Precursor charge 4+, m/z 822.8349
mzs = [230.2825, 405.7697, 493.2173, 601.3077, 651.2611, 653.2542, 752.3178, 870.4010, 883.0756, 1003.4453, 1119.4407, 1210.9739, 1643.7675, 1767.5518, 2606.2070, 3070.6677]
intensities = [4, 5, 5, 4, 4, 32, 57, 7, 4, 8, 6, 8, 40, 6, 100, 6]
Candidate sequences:
#1 KLC(cam)SLDNGDC(cam)DQFC(cam)HEEQNSVVC(cam)SC(cam)AR [60%]
Observed mass: 3287.310 Da
Assignments:
ion	m/z
y4	493.2173
y5	653.2542
y6	752.3178
b8-H2O	870.4010
b9	1003.4453
b20-NH3++	1210.9739

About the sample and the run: Taxonomy: Homo sapiens. Protease used: trypsin. Analysis was carried out on Q Exactive. Fragments with a clear isotope pattern were recalculated as singly charged ions.